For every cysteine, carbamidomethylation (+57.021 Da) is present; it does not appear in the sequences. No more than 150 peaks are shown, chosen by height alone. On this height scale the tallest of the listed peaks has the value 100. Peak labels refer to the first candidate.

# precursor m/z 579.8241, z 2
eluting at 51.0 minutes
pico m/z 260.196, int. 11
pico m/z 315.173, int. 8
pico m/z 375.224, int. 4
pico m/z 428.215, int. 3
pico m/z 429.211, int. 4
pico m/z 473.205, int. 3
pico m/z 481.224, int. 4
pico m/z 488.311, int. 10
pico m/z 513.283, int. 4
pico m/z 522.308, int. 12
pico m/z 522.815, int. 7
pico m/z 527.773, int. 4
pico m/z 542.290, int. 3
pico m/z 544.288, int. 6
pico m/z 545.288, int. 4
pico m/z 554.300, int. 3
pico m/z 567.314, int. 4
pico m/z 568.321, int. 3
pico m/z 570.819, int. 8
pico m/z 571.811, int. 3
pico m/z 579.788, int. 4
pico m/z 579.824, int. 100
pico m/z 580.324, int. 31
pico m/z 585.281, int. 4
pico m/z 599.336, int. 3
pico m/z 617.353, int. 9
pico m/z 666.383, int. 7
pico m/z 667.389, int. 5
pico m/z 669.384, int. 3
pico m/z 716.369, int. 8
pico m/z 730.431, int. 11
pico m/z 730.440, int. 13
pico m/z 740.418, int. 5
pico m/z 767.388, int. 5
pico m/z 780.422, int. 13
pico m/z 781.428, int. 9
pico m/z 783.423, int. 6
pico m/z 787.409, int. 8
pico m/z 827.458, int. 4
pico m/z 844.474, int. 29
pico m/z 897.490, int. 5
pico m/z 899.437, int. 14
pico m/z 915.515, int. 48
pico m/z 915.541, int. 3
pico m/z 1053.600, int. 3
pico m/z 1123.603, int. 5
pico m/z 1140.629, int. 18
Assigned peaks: y(2) = 260.196; y(3) = 375.224; y(4) = 488.311; y(5) = 617.353; y(6) = 730.431; y(7) = 844.474; y(8) = 915.515; y(9) 2+ = 522.308; b(4) = 429.211; b(5) = 542.290; b(8) = 899.437; y(5)-H2O = 599.336; y(7)-NH3 = 827.458; y(8)-H2O = 897.490; b(7)-NH3 = 767.388; parent-H2O 2+ = 570.819; parent 2+ = 579.824; ANLE internal = 428.215; y(9) 2+ 13C = 522.815; parent 2+ 13C = 580.324
Rank 1: DKANLELDLK (0.99)
PTMs: none | Chemical formula: C50H87N13O18 | Calculated mass: 1157.6292 Da | Explained intensity: 67% | Cleavages seen: 8 of 9 | Order not shown by the fragments: L9-K10

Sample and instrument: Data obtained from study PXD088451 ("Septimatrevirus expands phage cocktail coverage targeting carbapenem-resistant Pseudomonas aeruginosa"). Peptides were generated by digestion with trypsin. Run on timsTOF HT.